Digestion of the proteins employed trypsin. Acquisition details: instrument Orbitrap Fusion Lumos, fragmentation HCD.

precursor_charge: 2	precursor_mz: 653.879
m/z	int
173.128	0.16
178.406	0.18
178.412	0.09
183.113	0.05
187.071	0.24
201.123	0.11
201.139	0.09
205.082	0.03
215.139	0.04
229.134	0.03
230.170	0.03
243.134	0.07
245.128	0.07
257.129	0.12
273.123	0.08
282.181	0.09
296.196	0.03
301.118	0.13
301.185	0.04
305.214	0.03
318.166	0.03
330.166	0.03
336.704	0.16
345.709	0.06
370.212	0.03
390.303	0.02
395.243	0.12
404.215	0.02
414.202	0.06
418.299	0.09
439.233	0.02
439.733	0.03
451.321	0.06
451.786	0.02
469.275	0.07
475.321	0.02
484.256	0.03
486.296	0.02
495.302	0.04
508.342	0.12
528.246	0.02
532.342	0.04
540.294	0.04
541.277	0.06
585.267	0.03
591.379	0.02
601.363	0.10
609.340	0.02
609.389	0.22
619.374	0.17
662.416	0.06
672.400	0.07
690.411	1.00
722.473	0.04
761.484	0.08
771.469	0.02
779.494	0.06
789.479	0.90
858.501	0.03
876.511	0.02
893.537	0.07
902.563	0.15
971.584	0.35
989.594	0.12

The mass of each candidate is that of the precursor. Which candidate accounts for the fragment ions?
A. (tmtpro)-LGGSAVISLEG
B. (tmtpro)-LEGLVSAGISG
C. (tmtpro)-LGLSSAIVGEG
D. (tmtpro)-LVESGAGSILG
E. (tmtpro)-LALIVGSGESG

A fits best.

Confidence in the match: 0.99
Peak identities: 205.082: y(2), 318.166: y(3), 418.299: b(1), 475.321: b(2), 532.342: b(3), 619.374: b(4), 690.411: b(5), 789.479: b(6), 902.563: b(7), 989.594: b(8), 187.071: y(2)-H2O, 601.363: b(4)-H2O, 672.400: b(5)-H2O, 771.469: b(6)-H2O, 971.584: b(8)-H2O, 390.303: a(1), 591.379: a(4), 662.416: a(5), 761.484: a(6), 173.128: internal IS-CO, 183.113: internal IS-H2O, 201.123: internal IS, 215.139: internal LE-CO, 243.134: internal LE, 330.166: internal SLE, 305.214: tag ion